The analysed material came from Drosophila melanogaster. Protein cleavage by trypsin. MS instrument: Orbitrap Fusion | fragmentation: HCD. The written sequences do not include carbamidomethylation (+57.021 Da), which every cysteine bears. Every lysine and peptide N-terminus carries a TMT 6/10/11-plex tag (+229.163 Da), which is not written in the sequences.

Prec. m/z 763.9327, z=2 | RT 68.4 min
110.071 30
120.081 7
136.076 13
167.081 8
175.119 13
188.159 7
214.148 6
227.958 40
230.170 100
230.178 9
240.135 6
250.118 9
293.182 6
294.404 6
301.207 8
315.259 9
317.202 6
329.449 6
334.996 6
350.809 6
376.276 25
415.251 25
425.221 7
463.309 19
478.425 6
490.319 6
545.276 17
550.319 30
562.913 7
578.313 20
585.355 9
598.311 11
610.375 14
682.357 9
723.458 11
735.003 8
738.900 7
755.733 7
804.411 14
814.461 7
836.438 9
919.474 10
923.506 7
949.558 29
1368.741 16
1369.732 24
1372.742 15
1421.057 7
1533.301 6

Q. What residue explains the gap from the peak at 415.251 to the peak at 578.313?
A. The distance between the peaks is 163.062, which fits the residue mass of tyrosine (Y), 163.063.

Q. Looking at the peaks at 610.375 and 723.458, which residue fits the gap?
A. Gap: 113.083 | Match: leucine or isoleucine (L/I) | Residue mass: 113.084

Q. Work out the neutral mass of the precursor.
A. Take the m/z, subtract 1.00728, multiply what remains by 2, and you get 1525.851 Da.

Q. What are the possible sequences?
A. ANYPELFSK (prob. 0.99)

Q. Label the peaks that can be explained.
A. 120.081 = immonium F; 136.076 = immonium Y; 230.170 = whole tag; 301.207 = b(1); 376.276 = y(1); 415.251 = b(2); 463.309 = y(2); 550.319 = a(3); 578.313 = b(3); 610.375 = y(3); 723.458 = y(4); 804.411 = b(5); 949.558 = y(6)

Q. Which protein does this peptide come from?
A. FI03275p (CG32164-RA, B5RIL6), residues 1097 to 1105; it is shared, with other genes numbering 2.

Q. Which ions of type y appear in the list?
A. y1, y2, y3, y4 and y6.

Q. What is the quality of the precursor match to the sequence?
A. The theoretical value, m/z 763.9346, yields a relative error of -2.5 ppm.